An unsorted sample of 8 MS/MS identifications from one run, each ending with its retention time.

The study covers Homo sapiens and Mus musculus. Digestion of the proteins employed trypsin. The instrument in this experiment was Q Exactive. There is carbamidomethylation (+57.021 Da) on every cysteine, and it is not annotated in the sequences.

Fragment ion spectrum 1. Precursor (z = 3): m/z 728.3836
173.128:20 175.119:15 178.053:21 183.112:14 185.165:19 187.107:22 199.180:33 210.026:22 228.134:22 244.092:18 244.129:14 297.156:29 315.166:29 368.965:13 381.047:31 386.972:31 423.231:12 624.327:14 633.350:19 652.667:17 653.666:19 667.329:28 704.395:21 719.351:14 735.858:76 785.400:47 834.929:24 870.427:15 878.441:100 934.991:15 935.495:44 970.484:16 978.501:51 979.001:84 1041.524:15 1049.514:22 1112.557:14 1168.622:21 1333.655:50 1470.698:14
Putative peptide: AGVSISVVHGNLSEEAAKQMR - high
Marked peaks:
mz,ion
175.12,y1+
187.11,int VS
228.13,b3+
244.13,int GVS
297.16,b4-H2O+
315.17,b4+
633.35,y5+
652.67,y18+++
667.33,y12++
704.40,y6+
735.86,y13++
785.40,y14++
834.93,y15++
878.44,y16++
934.99,y17++
978.50,y18++
979.00,y18++ isotope
1049.51,y9+
1333.66,y12+
1470.70,y13+
RT: 90.8 min

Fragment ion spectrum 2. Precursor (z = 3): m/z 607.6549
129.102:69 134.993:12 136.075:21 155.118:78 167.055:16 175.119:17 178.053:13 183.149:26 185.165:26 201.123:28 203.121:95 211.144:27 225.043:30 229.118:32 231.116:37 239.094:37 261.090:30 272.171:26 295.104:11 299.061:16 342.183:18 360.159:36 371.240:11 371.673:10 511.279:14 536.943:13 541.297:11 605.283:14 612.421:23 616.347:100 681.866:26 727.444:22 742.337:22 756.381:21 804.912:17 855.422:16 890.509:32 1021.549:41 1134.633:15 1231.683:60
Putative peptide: VMEVMPLMYDLKVPR - very high
Marked peaks:
mz,ion
136.08,immonium Y
175.12,y1+
183.15,int PL-CO
201.12,int EV-CO
203.12,a2+
211.14,int PL
229.12,int EV
231.12,b2+
261.09,int ME
272.17,y2+
342.18,int MPL
360.16,b3+
371.24,y3+
511.28,y8++
612.42,y5+
616.35,y10++
681.87,y11++
727.44,y6+
890.51,y7+
1021.55,y8+
1134.63,y9+
1231.68,y10+
RT: 132.2 min

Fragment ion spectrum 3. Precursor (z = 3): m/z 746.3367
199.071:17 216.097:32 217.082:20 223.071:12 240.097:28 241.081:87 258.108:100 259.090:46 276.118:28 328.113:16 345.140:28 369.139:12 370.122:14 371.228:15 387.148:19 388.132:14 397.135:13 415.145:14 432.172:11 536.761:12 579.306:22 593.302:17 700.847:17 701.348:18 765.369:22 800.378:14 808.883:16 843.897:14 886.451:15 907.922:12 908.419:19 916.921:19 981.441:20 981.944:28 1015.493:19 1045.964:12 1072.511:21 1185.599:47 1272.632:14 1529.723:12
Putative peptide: KLEKEEEEGISQESSEEEQ - very high
Marked peaks:
mz,ion
199.07,int ES-H2O
216.10,int SQ
217.08,int ES
258.11,y2-H2O+
259.09,y2-NH3+
276.12,y2+
345.14,int SQE
371.23,b3+
387.15,y3-H2O+
388.13,y3-NH3+
432.17,int SQES
536.76,b9++
593.30,b10++
700.85,b12++
701.35,b12++ isotope
765.37,b13++
800.38,b14-NH3++
808.88,b14++
886.45,b7+
907.92,b16-H2O++
908.42,b16-H2O++ isotope
916.92,b16++
981.44,b17++
981.94,b17++ isotope
1015.49,b8+
1045.96,b18++
1072.51,b9+
1185.60,b10+
1272.63,b11+
1529.72,b13+
RT: 57.2 min

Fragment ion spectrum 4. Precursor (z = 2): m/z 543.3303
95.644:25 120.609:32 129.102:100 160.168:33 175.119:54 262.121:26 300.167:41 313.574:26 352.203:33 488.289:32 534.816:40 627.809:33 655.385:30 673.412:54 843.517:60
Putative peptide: GGKGLGKGGAKR - very high
Marked peaks:
mz,ion
175.12,y1+
300.17,b4+
488.29,y5+
534.82,prec-NH3++
655.39,b8+
673.41,y7+
843.52,y9+
RT: 10.8 min

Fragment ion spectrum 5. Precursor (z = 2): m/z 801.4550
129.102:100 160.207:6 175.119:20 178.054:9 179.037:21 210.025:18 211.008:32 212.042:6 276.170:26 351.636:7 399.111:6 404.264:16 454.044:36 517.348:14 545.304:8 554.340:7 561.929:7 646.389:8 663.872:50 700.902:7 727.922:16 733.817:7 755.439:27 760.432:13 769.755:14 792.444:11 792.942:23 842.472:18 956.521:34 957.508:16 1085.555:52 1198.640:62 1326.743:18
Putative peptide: FKKLENSPLGEALR - very high
Marked peaks:
mz,ion
175.12,y1+
276.17,b2+
404.26,b3+
517.35,b4+
545.30,y5+
646.39,b5+
663.87,y12++
727.92,y13++
755.44,y7+
760.43,b6+
792.44,prec-H2O++
792.94,prec-NH3++
842.47,y8+
956.52,y9+
1085.56,y10+
1198.64,y11+
1326.74,y12+
RT: 83.7 min

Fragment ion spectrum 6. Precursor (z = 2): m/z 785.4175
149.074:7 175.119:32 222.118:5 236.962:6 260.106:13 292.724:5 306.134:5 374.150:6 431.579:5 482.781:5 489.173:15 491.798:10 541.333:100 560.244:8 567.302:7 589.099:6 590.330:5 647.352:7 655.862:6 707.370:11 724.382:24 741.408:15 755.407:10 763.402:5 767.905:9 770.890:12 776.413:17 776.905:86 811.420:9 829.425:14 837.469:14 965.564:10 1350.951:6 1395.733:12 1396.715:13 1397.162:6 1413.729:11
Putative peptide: MQNDVKLPQGQRR - very high
Marked peaks:
mz,ion
175.12,y1+
260.11,b2+
374.15,b3+
489.17,b4+
491.80,y8++
541.33,y9++
567.30,int PQGQR
590.33,y10-NH3++
647.35,y11-NH3++
655.86,y11++
724.38,y6-NH3+
741.41,y6+
776.41,prec-H2O++
776.91,prec-NH3++
811.42,b7-H2O+
829.43,b7+
837.47,y7-NH3+
965.56,y8-NH3+
1395.73,b12+
RT: 41.9 min

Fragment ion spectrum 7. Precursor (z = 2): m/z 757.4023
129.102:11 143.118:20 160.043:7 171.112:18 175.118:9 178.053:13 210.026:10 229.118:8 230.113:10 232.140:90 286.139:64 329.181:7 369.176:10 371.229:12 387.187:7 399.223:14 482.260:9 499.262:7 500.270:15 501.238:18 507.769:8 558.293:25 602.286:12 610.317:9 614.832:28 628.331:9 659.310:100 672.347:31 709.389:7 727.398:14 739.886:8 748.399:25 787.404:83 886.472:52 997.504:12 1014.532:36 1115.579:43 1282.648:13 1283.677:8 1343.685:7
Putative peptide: GIDLTQVKGTGPDGR - very high
Marked peaks:
mz,ion
143.12,a2+
171.11,b2+
175.12,y1+
229.12,int ID
230.11,int TQ
232.14,y2+
286.14,b3+
329.18,int TQV
371.23,a4+
399.22,b4+
482.26,b5-H2O+
500.27,b5+
501.24,y5+
507.77,y10++
558.29,y11++
602.29,y6+
610.32,b6-H2O+
614.83,y12++
628.33,b6+
659.31,y7+
672.35,y13++
709.39,b7-H2O+
727.40,b7+
748.40,prec-H2O++
787.40,y8+
886.47,y9+
997.50,y10-NH3+
1014.53,y10+
1115.58,y11+
1343.69,y13+
RT: 70.5 min

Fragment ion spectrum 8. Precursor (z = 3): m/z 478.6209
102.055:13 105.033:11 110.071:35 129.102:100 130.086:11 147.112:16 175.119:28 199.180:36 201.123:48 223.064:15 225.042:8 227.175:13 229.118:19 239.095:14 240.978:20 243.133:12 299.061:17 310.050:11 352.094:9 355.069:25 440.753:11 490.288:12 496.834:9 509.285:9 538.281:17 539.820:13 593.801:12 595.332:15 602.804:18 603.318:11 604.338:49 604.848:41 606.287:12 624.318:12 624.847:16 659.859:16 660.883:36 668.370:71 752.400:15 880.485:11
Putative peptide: ILEVVKDKAGPHK - very high
Marked peaks:
mz,ion
102.06,immonium E
110.07,immonium H
129.10,y1-H2O+
130.09,y1-NH3+
147.11,y1+
199.18,a2+
227.18,b2+
440.75,y8++
490.29,y9++
509.29,y5+
539.82,y10++
595.33,y11-H2O++
604.34,y11++
660.88,y12++
752.40,y7+
880.49,y8+
RT: 43.2 min